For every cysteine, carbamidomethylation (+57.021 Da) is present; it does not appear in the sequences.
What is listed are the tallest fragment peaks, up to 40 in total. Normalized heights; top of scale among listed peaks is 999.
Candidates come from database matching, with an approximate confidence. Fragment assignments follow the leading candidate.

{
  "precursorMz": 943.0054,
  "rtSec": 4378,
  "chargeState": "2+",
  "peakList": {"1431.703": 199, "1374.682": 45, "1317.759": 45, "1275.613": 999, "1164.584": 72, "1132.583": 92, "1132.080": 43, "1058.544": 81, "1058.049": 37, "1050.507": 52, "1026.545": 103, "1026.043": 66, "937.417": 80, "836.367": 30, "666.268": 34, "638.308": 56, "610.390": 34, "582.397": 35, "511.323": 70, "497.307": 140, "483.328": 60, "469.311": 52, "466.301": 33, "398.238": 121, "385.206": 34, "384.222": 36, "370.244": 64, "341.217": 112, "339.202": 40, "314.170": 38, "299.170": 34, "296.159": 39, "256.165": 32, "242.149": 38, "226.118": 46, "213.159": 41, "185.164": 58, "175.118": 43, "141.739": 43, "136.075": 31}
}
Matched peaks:
- y1, 175.118
- y5, 666.268
- y7, 836.367
- y8, 937.417
- y9, 1050.507
- y11, 1275.613
- y11²⁺, 638.308
- y12, 1374.682
- y13, 1431.703
- b2, 213.159
- b4, 341.217
- b6, 511.323
- b7, 610.390
- a2, 185.164
- a6, 483.328
- a7, 582.397
- internal PQ, 226.118
- internal QI, 242.149
- internal AGIG, 299.170
- internal PQI, 339.202
Call: VIAGIGVPQITAVMECAR
ID confidence: very strong
Elemental formula: C81H141N23O24S2; Calculated monoisotopic mass: 1883.9961 Da; Precursor error: +0.1 ppm; Matched intensity: 64%; Backbone bonds with an ion: 10 of 17; Stretches of unproven order: V1-I2, A3-G4, P8-Q9, A12-V13, M14-A17

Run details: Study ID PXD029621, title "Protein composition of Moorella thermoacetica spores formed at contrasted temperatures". The sample originates from Moorella thermoacetica ATCC 39073. Conditions of this sample: strain: ATCC 39073; material: spores; treatment: sporulation at 55 °C; medium: meat liver agar; extract: total spore protein extract. Digest: trypsin. Peptides were fragmented with HCD and the spectra were recorded on Exactive Plus.